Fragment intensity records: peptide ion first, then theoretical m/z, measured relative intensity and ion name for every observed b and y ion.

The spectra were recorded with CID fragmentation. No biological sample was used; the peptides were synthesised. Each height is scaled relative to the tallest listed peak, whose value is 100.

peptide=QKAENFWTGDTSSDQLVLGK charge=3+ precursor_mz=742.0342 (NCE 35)
229.124 1 b4++
257.161 1 b2
265.189 1 y5++
286.145 3 b5++
317.218 42 y3
328.198 3 b3
329.218 2 y6++
416.287 24 y4
430.248 8 y8++
452.719 5 b7++
457.241 6 b4
473.764 5 y9++
503.243 7 b8++
524.288 9 y10++
529.371 15 y5
571.283 12 b5
589.267 17 b10++
610.312 16 y12++
639.791 31 b11++
657.429 25 y6
660.836 33 y13++
683.307 23 b12++
718.352 29 b6
726.823 26 b13++
753.875 4 y14++
772.456 24 y7
784.337 12 b14++
827.410 7 y15++
848.366 12 b15++
859.488 58 y8
884.431 9 y16++
904.431 36 b7
904.908 36 b16++
946.520 78 y9
954.442 43 b17++
984.471 14 y18++
1005.479 20 b8
1010.984 100 b18++
1039.495 16 b19++
1047.568 25 y10
1048.518 11 y19++
1062.500 6 b9
1162.595 9 y11
1177.527 8 b10
1219.616 28 y12
1278.575 2 b11
1320.664 16 y13
1365.607 1 b12
1452.639 1 b13
1567.666 1 b14

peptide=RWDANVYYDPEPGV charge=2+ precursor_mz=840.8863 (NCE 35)
272.160 34 y3
343.188 1 b2
401.203 1 y4
453.217 1 b7++
458.215 1 b3
498.256 21 y5
529.252 2 b4
592.262 1 b9++
613.283 29 y6
640.788 1 b10++
643.295 4 b5
705.310 2 b11++
742.363 46 b6
753.836 3 b12++
776.346 12 y7
782.347 7 b13++
905.426 18 b7
939.409 38 y8
1038.478 3 y9
1068.490 47 b8
1152.521 2 y10
1183.517 50 b9
1223.558 1 y11
1280.569 1 b10
1338.585 1 y12
1409.612 100 b11
1506.665 1 b12

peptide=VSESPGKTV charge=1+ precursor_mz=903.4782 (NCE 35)
316.150 1 b3
347.229 5 y3
403.182 2 b4
404.250 2 y4
500.235 2 b5
501.303 100 y5
557.257 5 b6
588.335 47 y6
685.352 37 b7
717.378 9 y7
786.399 71 b8
804.410 11 y8

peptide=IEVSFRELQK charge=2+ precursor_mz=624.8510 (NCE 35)
243.134 28 b2
275.171 2 y2
337.203 1 y5++
342.202 4 b3
388.255 8 y3
429.234 1 b4
431.227 1 b7++
454.253 10 y7++
487.769 1 b8++
503.788 100 y8++
517.298 5 y4
551.798 2 b9++
568.309 20 y9++
576.303 1 b5
673.399 7 y5
732.404 8 b6
820.468 12 y6
861.446 22 b7
907.500 39 y7
974.531 32 b8
1006.568 36 y8
1102.589 43 b9
1135.611 4 y9

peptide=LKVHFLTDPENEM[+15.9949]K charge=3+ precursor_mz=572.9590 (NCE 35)
171.131 1 b3++
212.099 1 y3++
239.660 1 b4++
242.186 3 b2
269.121 1 y4++
294.148 8 y2
313.195 2 b5++
333.642 1 y5++
341.255 5 b3
369.737 23 b6++
382.168 69 y6++
420.261 17 b7++
423.191 1 y3
439.682 11 y7++
477.774 100 b8++
478.314 55 b4
490.205 3 y8++
526.300 3 b9++
537.234 14 y4
546.747 5 y9++
590.822 8 b10++
620.282 7 y10++
625.382 10 b5
647.843 5 b11++
666.276 8 y5
688.811 7 y11++
712.364 17 b12++
738.345 33 y12++
738.466 33 b6
763.329 92 y6
785.882 7 b13++
802.393 5 y13++
839.514 7 b7
878.356 13 y7
954.541 35 b8
979.404 15 y8
1051.594 1 b9
1092.488 1 y9
1180.636 1 b10
1239.556 1 y10